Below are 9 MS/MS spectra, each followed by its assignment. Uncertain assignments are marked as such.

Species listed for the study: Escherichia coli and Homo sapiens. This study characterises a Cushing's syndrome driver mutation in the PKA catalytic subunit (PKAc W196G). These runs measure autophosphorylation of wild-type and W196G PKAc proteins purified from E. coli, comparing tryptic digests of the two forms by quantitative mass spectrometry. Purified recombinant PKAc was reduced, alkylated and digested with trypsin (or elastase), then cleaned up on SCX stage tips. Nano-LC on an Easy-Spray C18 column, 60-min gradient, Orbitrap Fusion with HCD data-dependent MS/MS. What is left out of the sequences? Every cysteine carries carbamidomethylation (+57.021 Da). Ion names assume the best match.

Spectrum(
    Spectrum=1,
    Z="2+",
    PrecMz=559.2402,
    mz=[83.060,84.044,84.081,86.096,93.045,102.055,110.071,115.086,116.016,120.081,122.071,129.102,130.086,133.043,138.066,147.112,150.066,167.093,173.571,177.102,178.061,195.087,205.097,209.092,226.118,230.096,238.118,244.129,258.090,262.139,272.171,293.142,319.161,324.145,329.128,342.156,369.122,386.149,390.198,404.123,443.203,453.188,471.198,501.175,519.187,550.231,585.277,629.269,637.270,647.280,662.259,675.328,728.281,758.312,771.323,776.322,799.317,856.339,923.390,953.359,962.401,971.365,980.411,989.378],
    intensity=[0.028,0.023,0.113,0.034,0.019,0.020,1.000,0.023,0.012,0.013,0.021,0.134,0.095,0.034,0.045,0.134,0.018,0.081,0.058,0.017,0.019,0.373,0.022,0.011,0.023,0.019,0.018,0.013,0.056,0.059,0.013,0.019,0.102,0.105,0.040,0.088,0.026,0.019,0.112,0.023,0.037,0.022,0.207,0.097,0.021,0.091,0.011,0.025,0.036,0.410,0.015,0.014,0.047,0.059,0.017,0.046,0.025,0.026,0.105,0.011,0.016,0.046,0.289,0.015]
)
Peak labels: 147.112 [y1 +K]; 262.139 [y2 +D]; 319.161 [y3 +G]; 390.198 [y4 +A]; 550.231 [y5 +C]; 647.280 [y6 +P]; 324.145 [y6 2+]; 776.322 [y7 +E]; 923.390 [y8 +F]; 980.411 [y9 +G]; 195.087 [b2 +HG]; 342.156 [b3 +F]; 471.198 [b4 +E]; 728.281 [b6 +PC]; 799.317 [b7 +A]; 856.339 [b8 +G]; 971.365 [b9 +D]; 129.102 [y1-H2O]; 130.086 [y1-NH3]; 244.129 [y2-H2O]; 629.269 [y6-H2O]; 758.312 [y7-H2O]; 962.401 [y9-H2O]; 453.188 [b4-H2O]; 953.359 [b9-H2O]; 167.093 [a2]; 443.203 [a4]; 771.323 [a7]; 177.102 [internal GF-CO]; 205.097 [internal GF]; 230.096 [internal PC-CO]; 258.090 [internal PC]; 329.128 [internal PCA]; 386.149 [internal PCAG]; 404.123 [internal CAGD]; 501.175 [internal PCAGD]; 84.044 [immonium E-H2O]; 84.081 [immonium K-NH3]; 102.055 [immonium E]; 110.071 [immonium H]; 120.081 [immonium F]; 133.043 [immonium C(cam)]
Interpretation: HGFEPCAGDK
Assignment confidence: confident
Runners-up: none found
Calculated mass: 1116.4658 Da
Cleavages seen: 9 of 9
Precursor neutral mass: 1116.466 Da

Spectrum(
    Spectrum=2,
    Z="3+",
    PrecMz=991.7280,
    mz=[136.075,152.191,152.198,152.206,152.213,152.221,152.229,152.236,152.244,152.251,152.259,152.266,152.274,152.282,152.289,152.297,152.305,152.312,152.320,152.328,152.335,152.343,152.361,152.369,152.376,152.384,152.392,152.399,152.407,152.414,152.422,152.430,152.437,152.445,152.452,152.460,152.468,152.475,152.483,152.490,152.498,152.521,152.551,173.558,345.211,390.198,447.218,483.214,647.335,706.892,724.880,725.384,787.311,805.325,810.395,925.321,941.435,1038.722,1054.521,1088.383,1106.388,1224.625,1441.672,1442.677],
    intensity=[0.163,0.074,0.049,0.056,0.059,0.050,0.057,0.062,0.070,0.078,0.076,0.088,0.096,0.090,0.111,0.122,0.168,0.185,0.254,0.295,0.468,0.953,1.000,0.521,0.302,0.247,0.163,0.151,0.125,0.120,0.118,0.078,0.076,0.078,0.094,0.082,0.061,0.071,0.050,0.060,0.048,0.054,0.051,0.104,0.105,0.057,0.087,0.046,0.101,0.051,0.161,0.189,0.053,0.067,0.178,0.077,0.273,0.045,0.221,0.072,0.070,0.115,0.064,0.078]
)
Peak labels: no ion series assigned
Interpretation: no reliable match
Precursor neutral mass: 2972.162 Da

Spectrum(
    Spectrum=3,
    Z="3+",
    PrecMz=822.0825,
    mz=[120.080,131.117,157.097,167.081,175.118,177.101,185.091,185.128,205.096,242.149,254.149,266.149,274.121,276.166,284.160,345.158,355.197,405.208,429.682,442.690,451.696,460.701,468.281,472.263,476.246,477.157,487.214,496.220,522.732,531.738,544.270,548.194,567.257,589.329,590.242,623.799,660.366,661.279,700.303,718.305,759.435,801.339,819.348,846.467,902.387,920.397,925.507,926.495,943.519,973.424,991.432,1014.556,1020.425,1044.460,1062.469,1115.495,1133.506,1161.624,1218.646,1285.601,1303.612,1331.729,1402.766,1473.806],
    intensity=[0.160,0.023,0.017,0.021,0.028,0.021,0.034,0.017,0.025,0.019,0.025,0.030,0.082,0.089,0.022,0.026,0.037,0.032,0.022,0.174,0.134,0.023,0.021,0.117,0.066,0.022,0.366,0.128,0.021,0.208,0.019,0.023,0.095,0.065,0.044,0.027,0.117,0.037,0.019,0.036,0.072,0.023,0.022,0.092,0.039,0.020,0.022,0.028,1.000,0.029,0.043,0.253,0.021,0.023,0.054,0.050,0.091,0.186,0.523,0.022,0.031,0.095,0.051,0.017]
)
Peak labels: 175.118 [y1 +R]; 276.166 [y2 +T]; 405.208 [y3 +E]; 476.246 [y4 +A]; 589.329 [y5 +L]; 660.366 [y6 +A]; 759.435 [y7 +V]; 846.467 [y8 +S]; 943.519 [y9 +P]; 472.263 [y9 2+]; 1014.556 [y10 +A]; 1161.624 [y11 +F]; 1218.646 [y12 +G]; 1331.729 [y13 +L]; 1402.766 [y14 +A]; 1473.806 [y15 +A]; 274.121 [b2 +IC]; 345.158 [b3 +A]; 590.242 [b6 +GGM]; 661.279 [b7 +A]; 718.305 [b8 +G]; 819.348 [b9 +T]; 920.397 [b10 +T]; 991.432 [b11 +A]; 1062.469 [b12 +A]; 1133.506 [b13 +A]; 1303.612 [b15 +LG]; 925.507 [y9-H2O]; 926.495 [y9-NH3]; 801.339 [b9-H2O]; 902.387 [b10-H2O]; 973.424 [b11-H2O]; 1044.460 [b12-H2O]; 1115.495 [b13-H2O]; 1285.601 [b15-H2O]; 157.097 [internal PS-CO]; 167.081 [internal PS-H2O]; 177.101 [internal GF-CO]; 185.091 [internal PS]; 185.128 [internal AL]; 205.096 [internal GF]; 242.149 [internal ALG]; 266.149 [internal PSV-H2O]; 284.160 [internal PSV]; 355.197 [internal APSV]; 468.281 [internal PSVAL]; 120.080 [immonium F]
Interpretation: ICAGGMAGTTAAALGFAPSVALAETR
Assignment confidence: confident
Runners-up: none found
Calculated mass: 2463.2250 Da
Cleavages seen: 22 of 25
Precursor neutral mass: 2463.226 Da

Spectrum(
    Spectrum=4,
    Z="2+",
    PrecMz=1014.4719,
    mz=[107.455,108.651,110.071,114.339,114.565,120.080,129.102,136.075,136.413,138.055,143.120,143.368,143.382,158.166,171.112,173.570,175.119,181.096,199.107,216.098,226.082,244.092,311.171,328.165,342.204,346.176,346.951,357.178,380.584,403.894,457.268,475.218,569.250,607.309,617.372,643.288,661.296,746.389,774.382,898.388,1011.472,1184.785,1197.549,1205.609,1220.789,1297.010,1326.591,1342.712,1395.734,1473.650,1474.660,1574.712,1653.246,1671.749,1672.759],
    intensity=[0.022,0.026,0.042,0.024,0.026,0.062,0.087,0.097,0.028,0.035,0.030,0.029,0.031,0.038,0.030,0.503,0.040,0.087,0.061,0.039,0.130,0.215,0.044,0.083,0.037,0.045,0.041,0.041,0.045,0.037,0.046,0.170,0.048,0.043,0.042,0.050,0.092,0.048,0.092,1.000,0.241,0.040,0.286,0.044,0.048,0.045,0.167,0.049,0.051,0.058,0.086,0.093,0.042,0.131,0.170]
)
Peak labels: 175.119 [y1 +R]; 569.250 [y4 +CAY]; 898.388 [y7 +PMT]; 1011.472 [y8 +L]; 1197.549 [y9 +W]; 1326.591 [y10 +E]; 1473.650 [y11 +F]; 1574.712 [y12 +T]; 1671.749 [y13 +P]; 244.092 [b2 +EN]; 357.178 [b3 +L]; 226.082 [b2-H2O]; 1672.759 [b14-H2O]; 216.098 [a2]; 171.112 [internal PT-CO]; 181.096 [internal PT-H2O]; 199.107 [internal PT]; 328.165 [internal PTF-H2O]; 346.176 [internal PTF]; 475.218 [internal PTFE]; 661.296 [internal PTFEW]; 774.382 [internal PTFEWL]; 120.080 [immonium F]; 136.075 [immonium Y]; 1474.660 [y11 isotope]
Interpretation: ENLPTFEWLPMTCAYR
Assignment confidence: confident
Runners-up: none found
Calculated mass: 2026.9281 Da
Cleavages seen: 10 of 15
Precursor neutral mass: 2026.929 Da

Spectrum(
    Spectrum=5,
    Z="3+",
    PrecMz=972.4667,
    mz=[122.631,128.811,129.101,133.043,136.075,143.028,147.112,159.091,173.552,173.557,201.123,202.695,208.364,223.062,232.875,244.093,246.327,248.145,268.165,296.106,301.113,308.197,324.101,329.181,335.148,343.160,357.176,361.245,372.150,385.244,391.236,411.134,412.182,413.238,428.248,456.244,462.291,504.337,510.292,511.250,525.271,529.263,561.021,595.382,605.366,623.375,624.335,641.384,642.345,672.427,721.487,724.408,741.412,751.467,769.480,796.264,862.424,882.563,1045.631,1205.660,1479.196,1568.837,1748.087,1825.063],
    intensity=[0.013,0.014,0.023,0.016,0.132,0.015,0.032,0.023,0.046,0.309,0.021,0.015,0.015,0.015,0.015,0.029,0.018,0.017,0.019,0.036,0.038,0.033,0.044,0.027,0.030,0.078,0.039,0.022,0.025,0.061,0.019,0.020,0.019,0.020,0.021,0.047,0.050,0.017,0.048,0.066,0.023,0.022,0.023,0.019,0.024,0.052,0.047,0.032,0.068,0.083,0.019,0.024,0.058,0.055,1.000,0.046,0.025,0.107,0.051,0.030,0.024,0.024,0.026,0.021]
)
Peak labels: no ion series assigned
Interpretation: none found
Precursor neutral mass: 2914.378 Da

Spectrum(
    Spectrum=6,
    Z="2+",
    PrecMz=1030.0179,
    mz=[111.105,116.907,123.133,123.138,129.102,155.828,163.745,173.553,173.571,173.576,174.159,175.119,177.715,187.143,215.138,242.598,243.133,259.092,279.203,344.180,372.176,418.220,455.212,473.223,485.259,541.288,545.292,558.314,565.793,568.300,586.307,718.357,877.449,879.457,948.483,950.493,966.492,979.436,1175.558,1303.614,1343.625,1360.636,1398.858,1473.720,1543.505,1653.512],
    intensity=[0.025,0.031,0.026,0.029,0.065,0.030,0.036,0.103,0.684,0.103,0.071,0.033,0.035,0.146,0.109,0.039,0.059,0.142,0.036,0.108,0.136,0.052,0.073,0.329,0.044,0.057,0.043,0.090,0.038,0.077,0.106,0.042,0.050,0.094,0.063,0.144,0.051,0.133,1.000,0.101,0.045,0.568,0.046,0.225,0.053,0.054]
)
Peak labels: 175.119 [y1 +R]; 418.220 [y3 +GW]; 718.357 [y7]; 979.436 [y9 +TC]; 1175.558 [y11 +PV]; 1303.614 [y12 +Q]; 1360.636 [y13 +G]; 1473.720 [y14 +I]; 215.138 [b2 +TL]; 344.180 [b3 +E]; 473.223 [b4 +E]; 586.307 [b5 +I]; 455.212 [b4-H2O]; 568.300 [b5-H2O]; 187.143 [a2]; 558.314 [a5]; 243.133 [internal LE]; 259.092 [internal EE]; 372.176 [internal LEE]; 485.259 [internal LEEI]
Interpretation: TLEEIIGQPVTCSAAAGWR
Assignment confidence: confident
Runners-up: none found
Calculated mass: 2058.0204 Da
Cleavages seen: 11 of 18
Precursor neutral mass: 2058.021 Da

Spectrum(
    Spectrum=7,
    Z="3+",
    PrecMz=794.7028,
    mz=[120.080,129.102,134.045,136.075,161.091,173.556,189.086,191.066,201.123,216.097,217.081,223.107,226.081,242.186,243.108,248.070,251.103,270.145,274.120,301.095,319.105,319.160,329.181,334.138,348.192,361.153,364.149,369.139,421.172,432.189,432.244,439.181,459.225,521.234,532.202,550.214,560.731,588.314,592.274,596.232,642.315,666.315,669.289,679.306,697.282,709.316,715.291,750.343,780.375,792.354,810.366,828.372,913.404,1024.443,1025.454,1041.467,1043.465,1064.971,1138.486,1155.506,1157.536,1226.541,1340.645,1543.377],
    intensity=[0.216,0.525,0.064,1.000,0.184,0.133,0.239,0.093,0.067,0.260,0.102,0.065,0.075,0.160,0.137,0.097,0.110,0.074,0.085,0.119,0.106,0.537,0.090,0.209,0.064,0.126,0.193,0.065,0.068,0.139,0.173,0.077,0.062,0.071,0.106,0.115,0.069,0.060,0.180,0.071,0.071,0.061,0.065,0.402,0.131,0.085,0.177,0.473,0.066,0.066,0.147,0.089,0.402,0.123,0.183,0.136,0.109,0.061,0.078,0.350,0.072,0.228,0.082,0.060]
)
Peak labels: 134.045 [y1 +D]; 191.066 [y2 +G]; 319.160 [y3 +K]; 432.244 [y4 +L]; 592.274 [y5 +C]; 679.306 [y6 +S]; 750.343 [y7 +A]; 913.404 [y8 +Y]; 1041.467 [y9 +Q]; 521.234 [y9 2+]; 1155.506 [y10 +N]; 1226.541 [y11 +A]; 189.086 [b2 +TS]; 439.181 [b4 +YS]; 715.291 [b6 +EF]; 828.372 [b7 +L]; 1043.465 [b9 +SQ]; 1024.443 [y9-NH3]; 1138.486 [y10-NH3]; 334.138 [b3-H2O]; 421.172 [b4-H2O]; 550.214 [b5-H2O]; 697.282 [b6-H2O]; 810.366 [b7-H2O]; 1025.454 [b9-H2O]; 161.091 [a2]; 201.123 [internal LS]; 216.097 [internal SQ]; 217.081 [internal SE]; 223.107 [internal SY-CO]; 242.186 [internal LK]; 243.108 [internal NQ]; 248.070 [internal SC]; 251.103 [internal SY]; 274.120 [internal CL]; 301.095 [internal ASC-H2O]; 319.105 [internal ASC]; 329.181 [internal LSQ]; 348.192 [internal FLS]; 361.153 [internal SCL]; 364.149 [internal SEF]; 432.189 [internal ASCL]; 120.080 [immonium F]; 136.075 [immonium Y]
Interpretation: TSYSEFLSQLANQYASCLKGD
Assignment confidence: confident
Runners-up: none found
Calculated mass: 2381.0845 Da
Cleavages seen: 16 of 20
Precursor neutral mass: 2381.087 Da

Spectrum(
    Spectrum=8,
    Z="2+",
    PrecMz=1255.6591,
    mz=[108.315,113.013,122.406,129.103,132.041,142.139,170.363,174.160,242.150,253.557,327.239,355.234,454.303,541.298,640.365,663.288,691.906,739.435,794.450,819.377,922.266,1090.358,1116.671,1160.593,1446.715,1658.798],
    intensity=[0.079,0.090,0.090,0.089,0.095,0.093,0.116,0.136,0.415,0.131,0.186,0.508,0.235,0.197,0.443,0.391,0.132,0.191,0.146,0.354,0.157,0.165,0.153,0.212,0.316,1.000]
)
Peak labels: no ion series assigned
Interpretation: unassigned
Precursor neutral mass: 2509.304 Da

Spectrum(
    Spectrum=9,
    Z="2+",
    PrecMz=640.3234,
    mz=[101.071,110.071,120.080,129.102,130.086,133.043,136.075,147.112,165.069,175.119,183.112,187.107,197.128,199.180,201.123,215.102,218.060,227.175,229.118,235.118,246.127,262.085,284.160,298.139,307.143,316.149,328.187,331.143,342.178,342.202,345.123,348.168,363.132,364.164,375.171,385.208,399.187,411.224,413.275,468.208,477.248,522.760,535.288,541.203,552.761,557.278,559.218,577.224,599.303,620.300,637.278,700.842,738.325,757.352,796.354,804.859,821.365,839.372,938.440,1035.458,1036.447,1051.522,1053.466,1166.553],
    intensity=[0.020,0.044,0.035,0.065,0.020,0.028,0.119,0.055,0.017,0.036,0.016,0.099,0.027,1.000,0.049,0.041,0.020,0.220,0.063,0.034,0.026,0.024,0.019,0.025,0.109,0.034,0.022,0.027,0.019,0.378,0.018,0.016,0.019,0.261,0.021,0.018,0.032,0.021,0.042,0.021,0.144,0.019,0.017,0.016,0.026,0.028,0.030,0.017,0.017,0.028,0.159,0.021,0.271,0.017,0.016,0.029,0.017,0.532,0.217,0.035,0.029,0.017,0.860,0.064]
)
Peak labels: 147.112 [y1 +K]; 307.143 [y2 +C]; 364.164 [y3 +G]; 477.248 [y4 +I]; 637.278 [y5 +C]; 738.325 [y6 +T]; 839.372 [y7 +T]; 938.440 [y8 +V]; 1053.466 [y9 +D]; 1166.553 [y10 +I]; 227.175 [b2 +LI]; 342.202 [b3 +D]; 129.102 [y1-H2O]; 130.086 [y1-NH3]; 821.365 [y7-H2O]; 1035.458 [y9-H2O]; 1036.447 [y9-NH3]; 199.180 [a2]; 183.112 [internal VT-H2O]; 187.107 [internal DV-CO]; 201.123 [internal VT]; 215.102 [internal DV]; 218.060 [internal GC]; 229.118 [internal ID]; 262.085 [internal TC]; 298.139 [internal DVT-H2O]; 316.149 [internal DVT]; 328.187 [internal IDV]; 331.143 [internal CIG]; 345.123 [internal TTC-H2O]; 363.132 [internal TTC]; 375.171 [internal TCI]; 133.043 [immonium C(cam)]
Interpretation: LIDVTTCIGCK
Assignment confidence: confident
Runners-up: none found
Calculated mass: 1278.6312 Da
Cleavages seen: 10 of 10
Precursor neutral mass: 1278.632 Da